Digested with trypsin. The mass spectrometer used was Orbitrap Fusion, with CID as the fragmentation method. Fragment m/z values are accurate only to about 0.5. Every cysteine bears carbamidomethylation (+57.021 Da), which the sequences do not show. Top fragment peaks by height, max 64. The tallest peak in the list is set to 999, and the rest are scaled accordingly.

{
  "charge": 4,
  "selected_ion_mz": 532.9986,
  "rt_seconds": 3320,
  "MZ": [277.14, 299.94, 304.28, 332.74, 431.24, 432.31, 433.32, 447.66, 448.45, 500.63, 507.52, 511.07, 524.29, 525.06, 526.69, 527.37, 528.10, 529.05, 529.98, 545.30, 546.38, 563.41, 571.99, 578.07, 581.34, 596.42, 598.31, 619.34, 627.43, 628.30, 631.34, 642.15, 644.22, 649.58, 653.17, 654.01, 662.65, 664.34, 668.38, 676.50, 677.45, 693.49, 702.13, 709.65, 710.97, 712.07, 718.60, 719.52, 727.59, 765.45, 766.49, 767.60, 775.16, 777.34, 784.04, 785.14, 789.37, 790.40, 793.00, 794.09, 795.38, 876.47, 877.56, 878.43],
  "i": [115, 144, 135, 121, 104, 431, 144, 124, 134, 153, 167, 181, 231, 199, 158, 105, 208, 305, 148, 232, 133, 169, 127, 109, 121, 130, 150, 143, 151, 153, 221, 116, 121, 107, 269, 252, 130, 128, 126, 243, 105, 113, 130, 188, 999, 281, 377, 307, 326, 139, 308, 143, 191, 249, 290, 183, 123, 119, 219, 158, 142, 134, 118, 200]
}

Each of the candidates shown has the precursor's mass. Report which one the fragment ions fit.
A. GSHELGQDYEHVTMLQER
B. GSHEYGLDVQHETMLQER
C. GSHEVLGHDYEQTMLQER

The answer is A.

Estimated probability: 99%
Fragment assignments: 304.28 (y2) | 432.31 (y3) | 545.30 (y4) | 676.50 (y5) | 777.34 (y6) | 876.47 (y7) | 571.99 (y9^2+) | 710.97 (y11^2+) | 775.16 (y12^2+) | 524.29 (b5) | 581.34 (b6) | 627.43 (b11^2+) | 727.59 (b13^2+) | 793.00 (b14^2+) | 718.60 (b13-H2O^2+) | 433.32 (y3 isotope) | 677.45 (y5 isotope)